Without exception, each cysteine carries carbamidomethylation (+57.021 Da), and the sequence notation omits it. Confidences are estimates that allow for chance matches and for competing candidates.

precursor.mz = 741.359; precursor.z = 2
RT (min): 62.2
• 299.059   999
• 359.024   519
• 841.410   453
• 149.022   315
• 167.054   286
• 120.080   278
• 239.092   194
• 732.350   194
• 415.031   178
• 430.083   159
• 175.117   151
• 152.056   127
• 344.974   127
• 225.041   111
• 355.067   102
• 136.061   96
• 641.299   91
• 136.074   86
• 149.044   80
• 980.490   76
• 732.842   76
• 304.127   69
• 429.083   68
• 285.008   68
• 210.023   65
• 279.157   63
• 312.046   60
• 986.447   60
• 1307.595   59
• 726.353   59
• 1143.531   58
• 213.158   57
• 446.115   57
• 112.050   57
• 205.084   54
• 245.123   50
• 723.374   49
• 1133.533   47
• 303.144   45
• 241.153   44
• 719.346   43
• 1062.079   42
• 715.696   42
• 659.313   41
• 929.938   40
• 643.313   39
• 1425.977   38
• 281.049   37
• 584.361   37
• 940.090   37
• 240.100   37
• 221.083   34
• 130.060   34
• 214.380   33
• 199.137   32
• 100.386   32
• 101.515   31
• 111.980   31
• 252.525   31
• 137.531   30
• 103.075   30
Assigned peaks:
y1	175.117
y5	643.313
y7	841.410
b5	641.299
b9	1133.533
b11	1307.595
y2-NH3	245.123
y6-H2O	726.353
y8-NH3	980.490
b3-H2O	304.127
precursor-H2O 2+	732.350
precursor-NH3 2+	732.842
imm F	120.080
imm Y	136.074
ID: SSFYRPTFFSSR (prob. 90%)
Modified residues: none; Theoretical neutral mass: 1480.7099 Da; Explained intensity: 26%; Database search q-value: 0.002; Protein's organism: Bos taurus

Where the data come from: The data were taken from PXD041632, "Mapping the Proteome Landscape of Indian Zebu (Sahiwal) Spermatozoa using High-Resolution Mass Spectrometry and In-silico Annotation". The material is from Bos taurus. Sample details: strain: Sahiwal; material: spermatozoa. Protease for the digest: trypsin. The instrument used was maXis.